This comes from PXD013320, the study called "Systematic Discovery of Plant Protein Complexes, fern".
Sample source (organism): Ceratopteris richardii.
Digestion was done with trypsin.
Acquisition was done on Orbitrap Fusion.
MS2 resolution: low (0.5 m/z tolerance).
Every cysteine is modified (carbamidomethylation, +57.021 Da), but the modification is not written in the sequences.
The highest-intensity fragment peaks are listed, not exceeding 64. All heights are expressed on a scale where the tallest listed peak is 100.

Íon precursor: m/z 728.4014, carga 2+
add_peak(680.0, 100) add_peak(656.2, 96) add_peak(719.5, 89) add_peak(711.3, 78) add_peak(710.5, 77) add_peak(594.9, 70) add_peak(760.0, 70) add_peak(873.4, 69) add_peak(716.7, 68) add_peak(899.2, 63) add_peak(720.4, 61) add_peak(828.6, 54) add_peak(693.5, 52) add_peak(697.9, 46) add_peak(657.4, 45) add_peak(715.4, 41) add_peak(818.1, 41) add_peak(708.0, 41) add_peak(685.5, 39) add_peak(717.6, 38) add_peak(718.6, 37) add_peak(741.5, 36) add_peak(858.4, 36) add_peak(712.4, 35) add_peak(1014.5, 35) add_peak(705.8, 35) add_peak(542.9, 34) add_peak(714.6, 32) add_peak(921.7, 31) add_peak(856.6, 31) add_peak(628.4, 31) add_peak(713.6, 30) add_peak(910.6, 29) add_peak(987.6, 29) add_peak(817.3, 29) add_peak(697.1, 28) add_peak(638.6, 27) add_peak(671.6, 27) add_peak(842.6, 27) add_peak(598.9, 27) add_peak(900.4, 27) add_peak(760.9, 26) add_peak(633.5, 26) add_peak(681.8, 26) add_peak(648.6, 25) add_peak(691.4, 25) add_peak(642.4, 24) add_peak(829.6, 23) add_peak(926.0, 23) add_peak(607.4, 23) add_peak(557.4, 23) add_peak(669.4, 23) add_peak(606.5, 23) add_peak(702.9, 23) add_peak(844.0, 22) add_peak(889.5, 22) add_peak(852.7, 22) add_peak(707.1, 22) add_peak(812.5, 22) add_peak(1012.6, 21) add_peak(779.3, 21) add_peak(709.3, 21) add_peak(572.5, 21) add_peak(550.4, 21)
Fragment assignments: b(5) (557.4), b(6) (628.4), b(7) (715.4), prec-H2O++ (719.5), y(7) (741.5), b(8) (812.5), y(8) (828.6), y(8) iso1 (829.6), y(10) (1012.6)
Proposed peptides:
#1 SWAVLASPLTGPTR 0.90
PTMs: none; Elemental formula: C66H106N18O19; Monoisotopic mass: 1454.7882 Da; Precursor error: +0.1 ppm; Bond coverage: 5 of 13; Source protein: C2 domain-containing protein (KP509_30G074700, A0A8T2R678); Neutral mass: 1454.788 Da; Order taken from the database: S1-V4, L9-R14